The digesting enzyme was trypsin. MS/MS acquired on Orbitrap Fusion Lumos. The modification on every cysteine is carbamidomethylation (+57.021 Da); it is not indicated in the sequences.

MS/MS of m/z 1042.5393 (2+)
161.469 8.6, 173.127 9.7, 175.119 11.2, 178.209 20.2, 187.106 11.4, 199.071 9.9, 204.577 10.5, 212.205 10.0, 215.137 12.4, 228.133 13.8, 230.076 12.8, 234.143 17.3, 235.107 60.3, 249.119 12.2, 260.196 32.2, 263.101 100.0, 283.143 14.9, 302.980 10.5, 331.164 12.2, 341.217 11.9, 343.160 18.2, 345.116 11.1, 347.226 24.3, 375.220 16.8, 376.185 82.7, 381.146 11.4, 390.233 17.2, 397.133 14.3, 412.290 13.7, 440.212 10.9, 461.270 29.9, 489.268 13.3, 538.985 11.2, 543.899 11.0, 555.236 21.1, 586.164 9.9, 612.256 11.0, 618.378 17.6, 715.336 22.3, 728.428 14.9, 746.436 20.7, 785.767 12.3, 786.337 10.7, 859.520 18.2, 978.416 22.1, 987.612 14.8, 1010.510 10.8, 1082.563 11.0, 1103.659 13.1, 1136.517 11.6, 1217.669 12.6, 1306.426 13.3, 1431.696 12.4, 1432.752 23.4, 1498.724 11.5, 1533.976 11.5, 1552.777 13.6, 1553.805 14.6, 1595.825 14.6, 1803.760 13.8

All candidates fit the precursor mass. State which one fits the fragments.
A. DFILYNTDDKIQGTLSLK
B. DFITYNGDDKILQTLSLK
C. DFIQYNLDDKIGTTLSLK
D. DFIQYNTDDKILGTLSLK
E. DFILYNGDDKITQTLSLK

A fits best.

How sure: confident, 99%
Fragment ions:
215.137	int. TL
235.107	a2
260.196	y2
263.101	b2
347.226	y3
376.185	b3
461.270	a4
489.268	b4
618.378	y6
728.428	y7-H2O
746.436	y7
859.520	y8
987.612	y9
1217.669	y11
1432.752	y13
1595.825	y14